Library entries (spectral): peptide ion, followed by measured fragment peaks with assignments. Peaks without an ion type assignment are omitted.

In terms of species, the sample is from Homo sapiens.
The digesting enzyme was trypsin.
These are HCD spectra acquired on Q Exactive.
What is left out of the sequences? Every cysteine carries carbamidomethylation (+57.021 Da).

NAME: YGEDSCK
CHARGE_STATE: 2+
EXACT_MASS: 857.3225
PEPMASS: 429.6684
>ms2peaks
102.055; 3.77 (imm E)
129.102; 15.77 (y1-H2O)
130.086; 4.93 (y1-NH3)
133.043; 2.81 (imm C(cam))
136.075; 100.00 (imm Y)
147.113; 7.70 (y1)
193.097; 4.72 (a2)
221.092; 9.00 (b2)
248.070; 1.02 (SC internal)
289.133; 2.00 (y2-H2O)
302.097; 1.08 (GED internal)
307.143; 11.41 (y2)
389.130; 1.82 (GEDS internal)
394.175; 14.84 (y3)
491.192; 1.12 (y4-H2O)
509.202; 12.79 (y4)
620.232; 4.11 (y5-H2O)
638.243; 11.74 (y5)
677.255; 5.24 (y6-H2O)
695.264; 56.40 (y6)
$$$$
Estimated confidence: high

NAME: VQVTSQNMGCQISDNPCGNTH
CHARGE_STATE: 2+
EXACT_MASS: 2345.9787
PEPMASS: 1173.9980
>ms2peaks
101.071; 3.60 (imm Q)
110.071; 4.79 (imm H)
156.076; 13.98 (y1)
200.139; 3.25 (a2)
201.123; 7.65 (VT internal)
211.108; 9.34 (b2-NH3)
216.098; 3.49 (SQ internal)
228.134; 71.24 (b2)
239.114; 3.20 (y2-H2O)
257.124; 10.27 (y2)
311.171; 3.52 (QVT-H2O internal)
327.202; 22.49 (b3)
329.181; 4.81 (QVT internal)
330.141; 3.42 (SQN internal)
371.167; 5.46 (y3)
410.239; 5.53 (b4-H2O)
416.213; 4.59 (QVTS internal)
428.188; 20.18 (y4)
428.249; 11.11 (b4)
429.154; 5.27 (NPCG internal)
431.189; 4.04 (TSQN internal)
461.183; 2.53 (SQNM internal)
497.271; 6.42 (b5-H2O)
515.281; 3.22 (b5)
530.202; 5.03 (PCGNT internal)
588.218; 10.34 (y5)
625.329; 5.22 (b6-H2O)
643.339; 5.28 (b6)
667.259; 6.21 (y6-H2O)
668.245; 5.08 (y6-NH3)
685.270; 100.00 (y6)
739.369; 2.13 (b7-H2O)
740.355; 6.95 (b7-NH3)
757.381; 7.73 (b7)
781.302; 5.12 (y7-H2O)
782.289; 7.06 (y7-NH3)
799.313; 40.75 (y7)
870.412; 2.56 (b8-H2O)
871.398; 4.28 (b8-NH3)
888.422; 12.14 (b8)
914.339; 18.93 (y8)
928.419; 2.17 (b9-NH3)
945.443; 2.33 (b9)
983.360; 7.10 (y9-H2O)
984.347; 10.25 (y9-NH3)
1001.371; 80.47 (y9)
1088.453; 2.51 (b10-NH3)
1097.437; 3.34 (y10-NH3)
1105.479; 3.24 (b10)
1114.456; 22.75 (y10)
1216.507; 2.52 (b11-NH3)
1224.506; 3.38 (y11-H2O)
1225.490; 11.65 (y11-NH3)
1233.530; 3.89 (b11)
1242.513; 6.60 (y11)
1329.592; 2.72 (b12-NH3)
1346.615; 4.52 (b12)
1385.525; 3.43 (y12-NH3)
1402.544; 8.62 (y12)
1441.560; 4.10 (y13-H2O)
1442.544; 8.37 (y13-NH3)
1459.566; 38.13 (y13)
1573.584; 3.03 (y14-NH3)
1590.606; 14.11 (y14)
1687.629; 4.70 (y15-NH3)
1704.648; 13.59 (y15)
1815.685; 4.43 (y16-NH3)
1902.721; 2.39 (y17-NH3)
1919.745; 6.63 (y17)
2020.790; 3.43 (y18)
$$$$
Estimated confidence: high